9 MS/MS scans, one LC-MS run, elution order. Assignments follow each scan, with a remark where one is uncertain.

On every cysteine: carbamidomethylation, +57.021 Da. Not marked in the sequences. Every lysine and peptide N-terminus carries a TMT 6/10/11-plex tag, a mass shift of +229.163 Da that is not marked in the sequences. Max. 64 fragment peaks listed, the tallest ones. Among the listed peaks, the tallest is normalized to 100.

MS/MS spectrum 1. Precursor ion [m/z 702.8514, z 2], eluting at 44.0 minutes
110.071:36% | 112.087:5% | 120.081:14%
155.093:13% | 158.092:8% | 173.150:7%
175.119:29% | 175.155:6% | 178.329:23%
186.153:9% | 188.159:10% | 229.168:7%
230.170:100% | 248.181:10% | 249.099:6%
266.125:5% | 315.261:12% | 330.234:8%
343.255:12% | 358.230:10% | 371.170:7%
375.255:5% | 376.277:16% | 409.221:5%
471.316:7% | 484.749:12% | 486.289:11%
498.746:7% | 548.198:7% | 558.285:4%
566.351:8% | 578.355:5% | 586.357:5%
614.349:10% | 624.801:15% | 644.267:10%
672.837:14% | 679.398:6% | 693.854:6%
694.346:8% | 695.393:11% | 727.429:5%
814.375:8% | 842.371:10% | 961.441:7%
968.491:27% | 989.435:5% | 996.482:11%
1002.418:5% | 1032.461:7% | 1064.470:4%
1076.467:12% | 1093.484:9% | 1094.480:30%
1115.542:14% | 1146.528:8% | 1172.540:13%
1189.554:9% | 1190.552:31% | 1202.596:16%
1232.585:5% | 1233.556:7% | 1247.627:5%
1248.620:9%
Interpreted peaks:
  175.119 y1
  409.221 y3
  343.255 b1
  471.316 b2
  996.482 b7
  158.092 y1-NH3
  315.261 a1
  968.491 a7
  693.854 prec-H2O²⁺
  694.346 prec-NH3²⁺
  112.087 Imm-R-NH3
  120.081 Imm-F
  230.170 whole tag
Candidate: LQTESGEFSR plus a sodium ion in place of a proton (+21.982 Da), site not determined (possible)

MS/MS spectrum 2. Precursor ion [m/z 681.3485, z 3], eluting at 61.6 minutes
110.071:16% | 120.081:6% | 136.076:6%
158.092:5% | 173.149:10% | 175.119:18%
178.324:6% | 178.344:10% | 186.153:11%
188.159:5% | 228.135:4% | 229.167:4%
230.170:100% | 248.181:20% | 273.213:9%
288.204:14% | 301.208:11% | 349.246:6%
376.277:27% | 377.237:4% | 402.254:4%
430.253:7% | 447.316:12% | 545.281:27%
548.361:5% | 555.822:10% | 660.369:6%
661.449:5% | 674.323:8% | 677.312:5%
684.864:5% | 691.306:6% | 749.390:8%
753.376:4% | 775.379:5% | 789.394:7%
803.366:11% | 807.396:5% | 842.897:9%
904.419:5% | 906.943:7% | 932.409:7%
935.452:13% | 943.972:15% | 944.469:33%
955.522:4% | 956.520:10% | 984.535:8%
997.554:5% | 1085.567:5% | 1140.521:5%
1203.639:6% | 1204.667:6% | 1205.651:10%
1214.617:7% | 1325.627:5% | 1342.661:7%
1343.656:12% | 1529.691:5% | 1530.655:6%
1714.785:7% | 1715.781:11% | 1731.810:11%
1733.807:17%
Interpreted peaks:
  376.277 y1
  447.316 y2
  548.361 y3
  661.449 y4
  997.554 y7
  555.822 y8²⁺
  684.864 y10²⁺
  749.390 y11²⁺
  301.208 b1
  430.253 b2
  545.281 b3
  674.323 b4
  803.366 b5
  932.409 b6
  273.213 a1
  402.254 a2
  904.419 a6
  230.170 whole tag
Candidate: AEDEEEINAELTAK with a sodium ion in place of a proton (+21.982 Da) (unlocalised) (probable)

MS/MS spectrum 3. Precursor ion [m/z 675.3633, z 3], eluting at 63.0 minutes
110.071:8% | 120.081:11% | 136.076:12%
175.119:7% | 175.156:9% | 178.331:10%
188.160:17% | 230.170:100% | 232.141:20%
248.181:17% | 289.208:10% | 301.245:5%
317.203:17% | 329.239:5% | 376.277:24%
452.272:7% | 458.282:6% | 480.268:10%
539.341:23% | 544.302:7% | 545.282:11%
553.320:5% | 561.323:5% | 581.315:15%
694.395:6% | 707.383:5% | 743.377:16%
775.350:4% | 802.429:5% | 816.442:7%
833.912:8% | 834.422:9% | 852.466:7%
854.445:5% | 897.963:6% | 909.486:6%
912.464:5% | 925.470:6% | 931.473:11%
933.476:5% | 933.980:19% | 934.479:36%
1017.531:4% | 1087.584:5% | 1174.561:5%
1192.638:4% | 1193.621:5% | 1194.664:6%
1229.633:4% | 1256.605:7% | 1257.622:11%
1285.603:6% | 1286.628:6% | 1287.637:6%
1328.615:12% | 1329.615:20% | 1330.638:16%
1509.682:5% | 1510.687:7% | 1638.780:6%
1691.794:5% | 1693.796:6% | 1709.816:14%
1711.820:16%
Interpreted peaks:
  376.277 y1
  539.341 y2
  834.422 y5
  931.473 y6
  1229.633 y9
  854.445 y13²⁺
  317.203 b1
  480.268 b2
  581.315 b3
  694.395 b4
  852.466 b6
  289.208 a1
  452.272 a2
  553.320 a3
  136.076 Imm-Y
  230.170 whole tag
Candidate: SYTITGLQPGTDYK with a sodium ion in place of a proton (+21.982 Da); the site is not settled (probable)

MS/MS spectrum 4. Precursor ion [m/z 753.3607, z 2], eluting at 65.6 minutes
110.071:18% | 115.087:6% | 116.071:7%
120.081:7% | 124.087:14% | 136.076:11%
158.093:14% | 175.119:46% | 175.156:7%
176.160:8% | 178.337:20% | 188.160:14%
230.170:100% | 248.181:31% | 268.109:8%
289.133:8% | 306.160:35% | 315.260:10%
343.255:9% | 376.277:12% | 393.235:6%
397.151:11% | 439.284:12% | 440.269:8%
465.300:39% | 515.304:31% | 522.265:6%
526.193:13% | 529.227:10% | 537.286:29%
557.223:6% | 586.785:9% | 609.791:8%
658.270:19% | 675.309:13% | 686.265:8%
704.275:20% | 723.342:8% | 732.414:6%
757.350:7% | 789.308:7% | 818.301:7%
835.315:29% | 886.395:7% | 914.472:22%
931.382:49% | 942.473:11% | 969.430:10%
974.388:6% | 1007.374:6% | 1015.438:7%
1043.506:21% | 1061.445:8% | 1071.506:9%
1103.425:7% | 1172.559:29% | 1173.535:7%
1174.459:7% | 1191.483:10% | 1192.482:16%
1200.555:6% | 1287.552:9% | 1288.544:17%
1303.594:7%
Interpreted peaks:
  175.119 y1
  306.160 y2
  343.255 b1
  515.304 b3
  942.473 b6
  1200.555 b8
  158.093 y1-NH3
  289.133 y2-NH3
  974.388 y7-NH3
  315.260 a1
  1172.559 a8
  557.223 LYE(na)E internal
  136.076 Imm-Y
  230.170 whole tag
Candidate: LGDLYEEEMR + a sodium ion in place of a proton (+21.982 Da) (site open) (probable)

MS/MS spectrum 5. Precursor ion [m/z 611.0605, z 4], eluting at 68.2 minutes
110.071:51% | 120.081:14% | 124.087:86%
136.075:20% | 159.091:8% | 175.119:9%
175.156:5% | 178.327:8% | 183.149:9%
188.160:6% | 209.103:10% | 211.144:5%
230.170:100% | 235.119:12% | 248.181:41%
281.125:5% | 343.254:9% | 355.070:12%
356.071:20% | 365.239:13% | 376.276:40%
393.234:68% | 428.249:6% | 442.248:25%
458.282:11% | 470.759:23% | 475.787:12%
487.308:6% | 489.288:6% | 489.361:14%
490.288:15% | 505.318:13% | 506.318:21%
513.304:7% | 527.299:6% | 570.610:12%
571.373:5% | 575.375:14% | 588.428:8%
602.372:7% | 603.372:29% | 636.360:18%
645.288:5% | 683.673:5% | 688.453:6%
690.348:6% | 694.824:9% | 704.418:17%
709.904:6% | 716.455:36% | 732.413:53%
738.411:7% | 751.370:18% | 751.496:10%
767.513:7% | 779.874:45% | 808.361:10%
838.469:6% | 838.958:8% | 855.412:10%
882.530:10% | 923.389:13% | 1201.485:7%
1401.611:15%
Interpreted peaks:
  376.276 y1
  505.318 y2
  636.360 y3
  645.288 y8²⁺
  855.412 y12²⁺
  570.610 y12³⁺
  683.673 y15³⁺
  393.234 b1
  490.288 b2
  603.372 b3
  732.413 b4
  487.308 y2-H2O
  365.239 a1
  575.375 a3
  704.418 a4
  110.071 Imm-H
  136.075 Imm-Y
  159.091 Imm-W
  230.170 whole tag
Candidate: YPIEHGIITNWDDMEK plus a sodium ion in place of a proton (+21.982 Da), site not determined (probable)

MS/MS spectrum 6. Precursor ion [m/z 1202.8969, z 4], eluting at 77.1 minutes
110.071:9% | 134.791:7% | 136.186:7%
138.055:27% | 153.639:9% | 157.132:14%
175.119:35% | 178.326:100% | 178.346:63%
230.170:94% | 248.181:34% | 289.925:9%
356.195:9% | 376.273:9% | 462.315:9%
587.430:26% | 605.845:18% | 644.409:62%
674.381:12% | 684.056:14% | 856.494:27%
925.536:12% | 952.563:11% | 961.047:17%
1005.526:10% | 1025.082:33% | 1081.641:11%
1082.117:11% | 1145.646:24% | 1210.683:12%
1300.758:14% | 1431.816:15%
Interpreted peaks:
  175.119 y1
  644.409 y6
  856.494 y8
  1300.758 y10
  1431.816 y11
  587.430 b1
  1081.641 b5
  1210.683 b6
  605.845 b6²⁺
  925.536 b11²⁺
  961.047 b12²⁺
  1025.082 b13²⁺
  1145.646 b15²⁺
  356.195 QQV internal
  110.071 Imm-H
  230.170 whole tag
Candidate: KVHEEEIRELQAQLQEQQVQVEMDMSKPDLTAALR at M+1 (possible); or KVHEEEIRELQAQLQEQQVQ(deam)VEMDMSKPDLTAALR (unlikely); or KVHEEEIRELQAQLQEQQ(deam)VQVEMDMSKPDLTAALR (unlikely); or KVHEEEIRELQAQLQEQ(deam)QVQVEMDMSKPDLTAALR (unlikely)

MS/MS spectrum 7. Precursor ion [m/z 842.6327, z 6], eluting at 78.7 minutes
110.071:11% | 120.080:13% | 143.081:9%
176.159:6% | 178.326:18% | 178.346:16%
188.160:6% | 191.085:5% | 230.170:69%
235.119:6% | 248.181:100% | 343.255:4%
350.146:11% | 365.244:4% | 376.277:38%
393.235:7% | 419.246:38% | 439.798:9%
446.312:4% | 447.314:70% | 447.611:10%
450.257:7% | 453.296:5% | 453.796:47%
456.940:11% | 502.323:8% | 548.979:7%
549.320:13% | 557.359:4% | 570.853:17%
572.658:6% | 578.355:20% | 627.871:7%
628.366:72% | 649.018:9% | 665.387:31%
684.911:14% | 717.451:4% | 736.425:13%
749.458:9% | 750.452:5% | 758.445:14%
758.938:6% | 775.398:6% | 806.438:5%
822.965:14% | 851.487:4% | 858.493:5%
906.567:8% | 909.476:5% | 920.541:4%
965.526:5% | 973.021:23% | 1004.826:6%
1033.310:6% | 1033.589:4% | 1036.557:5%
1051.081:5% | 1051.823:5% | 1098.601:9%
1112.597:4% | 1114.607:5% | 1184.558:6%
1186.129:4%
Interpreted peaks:
  376.277 y1
  750.452 y17³⁺
  393.235 b1
  450.257 b2
  549.320 b3
  453.796 b4²⁺
  502.323 b5²⁺
  570.853 b6²⁺
  628.366 b7²⁺
  419.246 b7³⁺
  684.911 b8²⁺
  456.940 b8³⁺
  758.445 b9²⁺
  822.965 b10²⁺
  548.979 b10³⁺
  572.658 b11³⁺
  973.021 b13²⁺
  649.018 b13³⁺
  365.244 a1
  235.119 PH internal
  350.146 PHD internal
  110.071 Imm-H
  120.080 Imm-F
  230.170 whole tag
Candidate: YGVKPHDIFEANDLFENTNHTQVQSTLLALASMAKTK at M+2 (likely)

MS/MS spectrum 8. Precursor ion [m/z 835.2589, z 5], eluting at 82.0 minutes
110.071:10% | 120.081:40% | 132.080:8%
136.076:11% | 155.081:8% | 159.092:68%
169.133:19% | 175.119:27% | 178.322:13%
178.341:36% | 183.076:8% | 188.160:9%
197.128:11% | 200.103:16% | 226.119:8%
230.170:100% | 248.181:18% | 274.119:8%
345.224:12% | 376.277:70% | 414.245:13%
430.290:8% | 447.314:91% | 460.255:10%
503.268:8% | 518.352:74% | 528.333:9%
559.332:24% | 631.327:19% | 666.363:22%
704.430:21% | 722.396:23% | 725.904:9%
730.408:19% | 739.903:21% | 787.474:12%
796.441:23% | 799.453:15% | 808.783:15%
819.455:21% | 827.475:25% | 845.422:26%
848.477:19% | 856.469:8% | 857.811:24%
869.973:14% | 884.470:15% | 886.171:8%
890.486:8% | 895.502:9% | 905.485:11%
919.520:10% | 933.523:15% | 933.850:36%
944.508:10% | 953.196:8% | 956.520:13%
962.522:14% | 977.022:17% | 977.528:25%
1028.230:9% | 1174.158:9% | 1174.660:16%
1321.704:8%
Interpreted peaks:
  376.277 y1
  447.314 y2
  518.352 y3
  704.430 y4
  819.455 y5
  890.486 y6
  528.333 b3
  845.422 b6
  666.363 b8²⁺
  739.903 b9²⁺
  796.441 b10²⁺
  869.973 b11²⁺
  919.520 b12²⁺
  977.022 b13²⁺
  808.783 b15³⁺
  857.811 b16³⁺
  895.502 b17³⁺
  933.850 b18³⁺
  1028.230 b21³⁺
  430.290 y2-NH3
  169.133 PV-CO internal
  197.128 PV internal
  200.103 AQ internal
  120.081 Imm-F
  159.092 Imm-W
  230.170 whole tag
  977.528 b13²⁺ 13C
Candidate: GQLSDDEKFLFVDKNFIN(deam)SPVAQADWAAK at M+1 (unlikely); or GQLSDDEKFLFVDKN(deam)FINSPVAQADWAAK at M+1 (unlikely); or GQLSDDEKFLFVDKNFINSPVAQADWAAK at M+2 (unlikely)

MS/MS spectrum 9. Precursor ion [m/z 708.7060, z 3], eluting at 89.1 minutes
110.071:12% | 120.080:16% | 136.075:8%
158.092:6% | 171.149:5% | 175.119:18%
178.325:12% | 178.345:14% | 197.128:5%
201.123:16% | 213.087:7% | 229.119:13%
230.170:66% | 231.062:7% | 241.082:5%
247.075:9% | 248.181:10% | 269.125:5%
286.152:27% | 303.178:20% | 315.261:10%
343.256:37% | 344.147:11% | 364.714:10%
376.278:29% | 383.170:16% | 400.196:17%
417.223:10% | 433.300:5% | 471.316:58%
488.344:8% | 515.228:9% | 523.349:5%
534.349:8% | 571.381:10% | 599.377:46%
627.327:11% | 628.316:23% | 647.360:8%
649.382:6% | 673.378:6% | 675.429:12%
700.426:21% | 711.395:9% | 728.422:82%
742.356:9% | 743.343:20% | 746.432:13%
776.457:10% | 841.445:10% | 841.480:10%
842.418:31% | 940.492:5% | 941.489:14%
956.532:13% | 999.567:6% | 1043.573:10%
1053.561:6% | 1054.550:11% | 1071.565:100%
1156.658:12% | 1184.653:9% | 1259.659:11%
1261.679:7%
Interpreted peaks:
  175.119 y1
  303.178 y2
  417.223 y3
  627.327 y5
  742.356 y6
  940.492 y8
  1053.561 y9
  343.256 b1
  471.316 b2
  599.377 b3
  728.422 b4
  956.532 b6
  1071.565 b7
  1184.653 b8
  158.092 y1-NH3
  286.152 y2-NH3
  400.196 y3-NH3
  711.395 b4-NH3
  1054.550 b7-NH3
  315.261 a1
  571.381 a3
  700.426 a4
  201.123 LD-CO internal
  229.119 LD internal
  231.062 DD internal
  344.147 LDD internal
  230.170 whole tag
Candidate: LQQELDDLVVDLD(-h2o)NQR (possible); or LQQELDDLVVD(-h2o)LDNQR (unlikely)

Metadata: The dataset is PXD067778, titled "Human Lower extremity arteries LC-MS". Sample species: Homo sapiens. Sample details: material: lower extremity artery. For digestion, trypsin was used. Fragment spectra were generated by HCD and measured on TripleTOF 5600.